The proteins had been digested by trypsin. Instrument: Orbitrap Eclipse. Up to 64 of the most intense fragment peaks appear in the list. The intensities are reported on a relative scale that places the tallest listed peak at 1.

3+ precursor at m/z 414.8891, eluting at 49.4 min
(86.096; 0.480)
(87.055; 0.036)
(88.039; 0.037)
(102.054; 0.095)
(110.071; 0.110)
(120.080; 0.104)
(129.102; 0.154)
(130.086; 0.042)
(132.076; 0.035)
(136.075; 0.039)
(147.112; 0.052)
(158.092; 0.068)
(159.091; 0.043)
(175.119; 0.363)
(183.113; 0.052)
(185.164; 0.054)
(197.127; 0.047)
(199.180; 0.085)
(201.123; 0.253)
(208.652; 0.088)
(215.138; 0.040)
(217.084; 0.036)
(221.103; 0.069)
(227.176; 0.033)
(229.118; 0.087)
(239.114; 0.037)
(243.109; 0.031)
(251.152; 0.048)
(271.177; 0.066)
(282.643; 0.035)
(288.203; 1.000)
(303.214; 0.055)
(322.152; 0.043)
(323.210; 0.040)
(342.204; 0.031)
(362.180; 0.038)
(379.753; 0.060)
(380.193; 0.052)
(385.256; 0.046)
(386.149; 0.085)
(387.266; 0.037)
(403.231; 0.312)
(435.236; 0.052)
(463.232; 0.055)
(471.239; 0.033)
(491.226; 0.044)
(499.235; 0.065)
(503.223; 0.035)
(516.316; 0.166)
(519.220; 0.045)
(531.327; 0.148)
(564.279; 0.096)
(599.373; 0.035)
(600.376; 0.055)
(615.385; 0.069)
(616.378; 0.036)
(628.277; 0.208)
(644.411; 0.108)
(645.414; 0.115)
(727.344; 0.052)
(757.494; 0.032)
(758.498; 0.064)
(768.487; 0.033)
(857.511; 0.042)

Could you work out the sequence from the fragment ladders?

Precursor m/z = 414.8891, charge = 3+, neutral mass = 1241.645 Da.

Here is the y series, read from the C-terminus and starting from water plus a proton (19.018):
y1 175.119: +156.101 = R
y2 288.203: +113.084 = L/I
y3 403.231: +115.028 = D
y4 516.316: +113.085 = L/I
y5 615.385: +99.069 = V
y7 857.511: +242.126 = a mass that would fit E + L/I, or K + N
MH+ exceeds the last y ion by 385.14, corresponding to residues left unassigned

Stepping through the b ions from the N-terminus, beginning from a proton (1.007):
b ion 386.149: +385.142 = residues left unassigned
b ion 499.235: +113.086 = L/I
b ion 628.277: +129.042 = E
b ion 727.344: +99.067 = V

From these steps alone: [gap 385.142]LEVLDLR. L = Leu or Ile.

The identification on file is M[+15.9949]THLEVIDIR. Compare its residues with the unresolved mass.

- M[+15.9949]TH: calculated 385.142, observed 385.142
Total: 1241.644 Da calculated, 1241.645 Da from the precursor.

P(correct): 0.99
Explained peaks: {"y1": 175.119, "y2": 288.203, "y3": 403.231, "y4": 516.316, "y5": 615.385, "y7": 857.511, "b3": 386.149, "b4": 499.235, "b5": 628.277, "b6": 727.344, "y1-NH3": 158.092, "y2-NH3": 271.177, "b3-CH4SO": 322.152, "b4-CH4SO": 435.236, "b5-CH4SO": 564.279, "a4": 471.239, "internal EV-CO": 201.123, "internal TH-H2O": 221.103, "internal EV": 229.118, "internal TH": 239.114, "internal HL": 251.152, "internal LEV": 342.204, "internal HLE-H2O": 362.180, "internal HLE": 380.193, "imm L/I": 86.096, "imm D": 88.039, "imm E": 102.054, "imm H": 110.071}